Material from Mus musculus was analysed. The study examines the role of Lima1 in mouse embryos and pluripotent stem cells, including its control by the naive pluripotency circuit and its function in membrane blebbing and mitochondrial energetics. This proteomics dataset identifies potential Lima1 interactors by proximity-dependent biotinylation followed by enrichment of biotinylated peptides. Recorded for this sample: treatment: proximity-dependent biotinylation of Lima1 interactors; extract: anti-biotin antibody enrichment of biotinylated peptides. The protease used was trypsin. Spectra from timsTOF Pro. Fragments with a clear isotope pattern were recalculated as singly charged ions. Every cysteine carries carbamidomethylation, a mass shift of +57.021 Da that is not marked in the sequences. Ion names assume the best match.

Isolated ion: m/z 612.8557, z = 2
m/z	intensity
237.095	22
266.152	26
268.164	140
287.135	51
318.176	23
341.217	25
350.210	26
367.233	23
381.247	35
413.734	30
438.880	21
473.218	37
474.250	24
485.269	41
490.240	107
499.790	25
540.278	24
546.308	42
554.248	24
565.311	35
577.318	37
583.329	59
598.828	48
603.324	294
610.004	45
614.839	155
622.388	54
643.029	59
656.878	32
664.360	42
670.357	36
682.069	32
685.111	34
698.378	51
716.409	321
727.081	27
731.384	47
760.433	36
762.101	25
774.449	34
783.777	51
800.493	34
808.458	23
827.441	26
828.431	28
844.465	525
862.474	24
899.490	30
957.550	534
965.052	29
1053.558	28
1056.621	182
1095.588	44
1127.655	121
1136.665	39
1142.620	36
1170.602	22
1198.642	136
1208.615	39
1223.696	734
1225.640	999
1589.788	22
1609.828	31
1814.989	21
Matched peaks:
- 268.164: b3
- 287.135: y2-NH3
- 341.217: int VIQ
- 381.247: b4
- 413.734: y6-H2O++
- 473.218: y3-NH3
- 490.240: y3
- 603.324: y4
- 622.388: b6
- 716.409: y5
- 827.441: y6-NH3
- 844.465: y6
- 957.550: y7
- 1056.621: y8
- 1127.655: y9
Candidate peptides: {"PAVIQLLWER": "very high, 99%"}
Modified residues: none; Formula: C58H93N15O14; Monoisotopic mass: 1223.7026 Da; Explained intensity: 41%; Bonds covered: 7 of 9; Order taken from the database: W8-R10